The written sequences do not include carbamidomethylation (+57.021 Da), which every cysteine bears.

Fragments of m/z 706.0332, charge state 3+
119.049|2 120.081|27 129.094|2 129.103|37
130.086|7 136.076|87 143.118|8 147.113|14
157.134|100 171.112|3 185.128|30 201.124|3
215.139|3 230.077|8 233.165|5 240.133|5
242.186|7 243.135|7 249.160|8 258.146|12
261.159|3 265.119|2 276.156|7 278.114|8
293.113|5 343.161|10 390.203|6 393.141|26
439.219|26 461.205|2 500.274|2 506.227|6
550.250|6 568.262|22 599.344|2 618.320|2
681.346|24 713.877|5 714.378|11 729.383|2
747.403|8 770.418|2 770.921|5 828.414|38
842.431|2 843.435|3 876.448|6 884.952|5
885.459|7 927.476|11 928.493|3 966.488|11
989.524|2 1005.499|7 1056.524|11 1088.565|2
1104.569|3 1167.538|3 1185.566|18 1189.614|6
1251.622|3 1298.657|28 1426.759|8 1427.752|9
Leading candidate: ALYNDLKLEEVFLEYEK, 99%
Modifications: none; Theoretical neutral mass: 2115.0776 Da; Matched intensity: 88%; Source protein: Farnesyl pyrophosphate synthase (FPS1, O65004); Observed mass: 2115.078 Da; Residues whose order the peaks leave open: A1-L2, N4-D5
Labelled peaks: {"imm(F)": 120.081, "y1-H2O": 129.103, "y1-NH3": 130.086, "imm(Y)": 136.076, "y1": 147.113, "a2": 157.134, "b2": 185.128, "int(LE-CO)": 215.139, "int(ND)": 230.077, "int(FL-CO)": 233.165, "int(LK)": 242.186, "int(LE)": 243.135, "y2-H2O": 258.146, "int(FL)": 261.159, "int(EY-CO)": 265.119, "y2": 276.156, "int(YN)": 278.114, "int(EY)": 293.113, "int(NDL)": 343.161, "int(FLE)": 390.203, "int(YND)": 393.141, "y3": 439.219, "int(KLEE)": 500.274, "int(LYND)": 506.227, "y4-H2O": 550.250, "y4": 568.262, "y5": 681.346, "y11²⁺": 713.877, "y12²⁺": 770.418, "y6": 828.414, "y14-NH3²⁺": 876.448, "y14²⁺": 884.952, "y14²⁺ M+1": 885.459, "y7": 927.476, "y15²⁺": 966.488, "y8": 1056.524, "y9": 1185.566, "b10": 1189.614, "y10": 1298.657, "y11": 1426.759, "y11 M+1": 1427.752}

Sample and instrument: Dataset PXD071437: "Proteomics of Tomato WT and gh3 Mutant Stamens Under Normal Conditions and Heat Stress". Origin (species): Solanum lycopersicum. Conditions of this sample: strain: Micro-Tom; material: stamens from 10 mm floral buds. Digestion protease: trypsin. Acquired on Q Exactive.